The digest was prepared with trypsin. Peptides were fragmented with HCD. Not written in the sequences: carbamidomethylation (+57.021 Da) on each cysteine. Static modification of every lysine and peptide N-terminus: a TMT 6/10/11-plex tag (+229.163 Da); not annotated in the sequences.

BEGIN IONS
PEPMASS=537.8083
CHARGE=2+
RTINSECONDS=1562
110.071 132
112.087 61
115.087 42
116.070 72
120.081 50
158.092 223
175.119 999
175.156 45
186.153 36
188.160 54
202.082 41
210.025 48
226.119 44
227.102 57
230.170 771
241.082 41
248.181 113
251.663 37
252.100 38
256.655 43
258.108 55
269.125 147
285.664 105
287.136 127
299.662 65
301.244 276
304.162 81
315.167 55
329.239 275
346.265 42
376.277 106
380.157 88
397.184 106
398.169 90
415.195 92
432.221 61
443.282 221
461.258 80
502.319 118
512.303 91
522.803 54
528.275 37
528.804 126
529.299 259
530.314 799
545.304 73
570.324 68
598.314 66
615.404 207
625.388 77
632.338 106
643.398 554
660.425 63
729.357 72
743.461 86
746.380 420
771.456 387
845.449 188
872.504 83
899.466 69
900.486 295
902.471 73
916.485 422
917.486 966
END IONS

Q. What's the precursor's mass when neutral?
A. The calculation (m/z − 1.00728) × 2 returns 1073.602 Da.

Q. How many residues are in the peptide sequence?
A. A total of 7 residues.

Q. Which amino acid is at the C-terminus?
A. Arginine (R)

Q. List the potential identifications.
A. VNSLQER (very strong)

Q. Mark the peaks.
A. 112.09 [R-NH3 immonium]; 158.09 [y1-NH3]; 175.12 [y1]; 202.08 [int NS]; 230.17 [whole tag]; 258.11 [int QE]; 287.14 [y2-NH3]; 301.24 [a1]; 304.16 [y2]; 315.17 [int NSL]; 329.24 [b1]; 415.20 [y3-NH3]; 432.22 [y3]; 443.28 [b2]; 502.32 [a3]; 512.30 [b3-H2O]; 528.28 [y4-NH3]; 528.80 [precursor-H2O^2+]; 529.30 [precursor-NH3^2+]; 530.31 [b3]; 545.30 [y4]; 615.40 [a4]; 625.39 [b4-H2O]; 632.34 [y5]; 643.40 [b4]; 729.36 [y6-NH3]; 743.46 [a5]; 746.38 [y6]; 771.46 [b5]

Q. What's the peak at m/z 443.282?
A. m/z 443.282 represents b2, namely the first 2 residues (VN), charge 1+.